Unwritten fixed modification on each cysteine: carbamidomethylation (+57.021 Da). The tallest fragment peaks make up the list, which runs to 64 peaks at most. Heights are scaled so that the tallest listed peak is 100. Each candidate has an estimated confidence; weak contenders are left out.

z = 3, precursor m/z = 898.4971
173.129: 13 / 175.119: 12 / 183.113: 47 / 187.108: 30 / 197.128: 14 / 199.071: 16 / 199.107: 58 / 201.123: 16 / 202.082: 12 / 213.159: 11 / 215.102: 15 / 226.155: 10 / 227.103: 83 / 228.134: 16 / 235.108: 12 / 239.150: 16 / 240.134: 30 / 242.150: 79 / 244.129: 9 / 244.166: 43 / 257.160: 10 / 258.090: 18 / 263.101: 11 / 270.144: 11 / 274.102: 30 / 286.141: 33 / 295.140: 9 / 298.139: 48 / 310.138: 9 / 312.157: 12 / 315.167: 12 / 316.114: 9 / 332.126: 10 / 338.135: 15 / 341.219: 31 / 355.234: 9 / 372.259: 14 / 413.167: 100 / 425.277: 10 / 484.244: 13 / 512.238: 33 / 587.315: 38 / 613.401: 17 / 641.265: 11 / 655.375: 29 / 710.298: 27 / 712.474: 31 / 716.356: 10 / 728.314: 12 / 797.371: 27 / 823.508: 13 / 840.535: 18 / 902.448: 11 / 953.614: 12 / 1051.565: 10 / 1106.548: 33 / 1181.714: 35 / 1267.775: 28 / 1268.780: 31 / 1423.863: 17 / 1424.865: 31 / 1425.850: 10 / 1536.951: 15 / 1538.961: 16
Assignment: ISEPEADVESVLGVSNLLQVLQKPK with an M+1 precursor, probability 0.90
PTMs: none; Chemical formula: C119H202N30O40; Theoretical neutral mass: 2691.4695 Da; Explained intensity: 50%; Protein match: E3 ubiquitin-protein ligase listerin (LTN1, O94822); Measured neutral mass: 2692.469 Da (M+1 peak); Order not shown by the fragments: I1-S2, E3-V11, G13-V14, S15-L17, L21-Q22, P24-K25
Fragment matches: y2 = 244.166, y3 = 372.259, y5 = 613.401, y6 = 712.474, y7 = 840.535, y8 = 953.614, y11 = 1267.775, y13 = 1423.863, y14 = 1536.951, b2 = 201.123, y2-H2O = 226.155, y3-NH3 = 355.234, y4-NH3^2 = 242.150, y7-NH3 = 823.508, b2-H2O = 183.113, b3-H2O = 312.157, a2 = 173.129, GVS internal = 244.129, ADV internal = 286.141, PEA internal = 298.139, SNL internal = 315.167, EAD internal = 316.114, NLL internal = 341.219, PEAD internal = 413.167, PEADV internal = 512.238, y11 13C = 1268.780, y13 13C = 1424.865

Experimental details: Sample source (organism): Homo sapiens. Sample conditions: strain: HEK-293; material: cells. Digestion protease: trypsin. Fragmentation technique: HCD.